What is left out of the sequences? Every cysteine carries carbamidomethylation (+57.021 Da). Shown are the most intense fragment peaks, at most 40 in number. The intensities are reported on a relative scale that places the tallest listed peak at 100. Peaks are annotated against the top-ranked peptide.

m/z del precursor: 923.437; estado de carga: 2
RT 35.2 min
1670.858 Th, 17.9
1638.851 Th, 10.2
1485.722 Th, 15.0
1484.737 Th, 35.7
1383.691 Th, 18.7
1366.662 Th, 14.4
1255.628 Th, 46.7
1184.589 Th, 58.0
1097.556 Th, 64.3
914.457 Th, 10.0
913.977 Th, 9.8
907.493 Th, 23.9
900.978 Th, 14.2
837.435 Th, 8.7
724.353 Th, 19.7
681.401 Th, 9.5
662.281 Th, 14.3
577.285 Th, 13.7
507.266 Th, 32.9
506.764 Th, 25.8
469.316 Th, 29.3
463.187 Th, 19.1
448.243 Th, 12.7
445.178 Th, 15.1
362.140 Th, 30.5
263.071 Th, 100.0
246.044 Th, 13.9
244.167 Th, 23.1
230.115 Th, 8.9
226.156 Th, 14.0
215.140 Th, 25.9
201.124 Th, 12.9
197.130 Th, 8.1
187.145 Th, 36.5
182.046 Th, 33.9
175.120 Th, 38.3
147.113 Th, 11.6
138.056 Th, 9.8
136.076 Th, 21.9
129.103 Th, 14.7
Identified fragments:
147.11 y1 +K
448.24 y4 +ATE
577.29 y5 +E
724.35 y6 +F
837.44 y7 +L
1097.56 y9 +PY
1184.59 y10 +S
1255.63 y11 +A
1383.69 y12 +Q
1484.74 y13 +T
263.07 b2 +DM[Oxidation]
362.14 b3 +V
463.19 b4 +T
662.28 b6 +QA
129.10 y1-H2O
1366.66 y12-NH3
445.18 b4-H2O
201.12 int. VT
230.12 int. TQ
136.08 imm Y
Putative IDs:
1) DM[Oxidation]VTQASPYLFEATEK (confident, 99%)
Mods: oxidation on M2; Molecular formula: C81H124N18O29S; Theoretical neutral mass: 1844.8502 Da; Matched intensity: 57%; Bond coverage: 11 of 15; Observed mass: 1844.859 Da

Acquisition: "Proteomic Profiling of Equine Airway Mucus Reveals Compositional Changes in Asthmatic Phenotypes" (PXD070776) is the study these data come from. The sample comes from Equus caballus. Experimental condition: material: airway mucus from bronchoalveolar lavage fluid; extract: Alcian Blue precipitated mucus pellet, FASP tryptic digest. Protein digestion was performed with trypsin. Fragmentation by HCD; spectra measured on Q Exactive HF.